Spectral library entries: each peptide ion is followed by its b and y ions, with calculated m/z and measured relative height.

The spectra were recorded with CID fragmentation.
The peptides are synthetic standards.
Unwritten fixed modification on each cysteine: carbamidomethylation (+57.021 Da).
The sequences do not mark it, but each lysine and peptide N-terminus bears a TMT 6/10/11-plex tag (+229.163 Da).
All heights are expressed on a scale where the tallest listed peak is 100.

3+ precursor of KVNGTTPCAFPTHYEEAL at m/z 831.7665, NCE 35
400.773 4 b3^2+
480.227 8 y8^2+
530.332 42 b6^2+
587.428 12 b1
624.288 58 y5
658.873 23 b8^2+
669.295 23 y11^2+
686.497 8 b2
694.392 92 b9^2+
717.822 12 y12^2+
761.346 12 y6
767.926 100 b10^2+
768.345 81 y13^2+
800.539 15 b3
816.453 12 b11^2+
866.976 46 b12^2+
904.401 4 y16^2+
935.506 27 b13^2+
958.609 8 b5
959.447 38 y8
1017.038 19 b14^2+
1059.656 23 b6
1081.559 4 b15^2+
1106.515 12 y9
1146.080 4 b16^2+
1181.599 8 b17^2+
1434.636 12 y12
1534.845 4 b10

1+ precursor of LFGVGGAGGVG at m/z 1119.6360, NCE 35
343.254 8 b1
474.231 2 y7
490.323 18 b2
547.344 33 b3
630.321 3 y9
646.413 47 b4
703.434 19 b5
760.456 35 b6
777.389 7 y10
831.493 51 b7
888.514 28 b8
945.536 62 b9
1044.604 100 b10

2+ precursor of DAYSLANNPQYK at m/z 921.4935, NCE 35
345.197 21 b1
376.276 23 y1
416.234 17 b2
539.339 25 y2
579.298 26 b3
666.330 29 b4
667.398 14 y3
749.399 1 y11^2+
764.450 100 y4
779.414 32 b5
850.451 35 b6
878.493 26 y5
964.494 24 b7
992.536 32 y6
1063.573 39 y7
1078.537 57 b8
1175.589 3 b9
1176.657 18 y8
1263.689 24 y9
1303.648 8 b10
1426.753 11 y10
1466.711 14 b11
1497.790 11 y11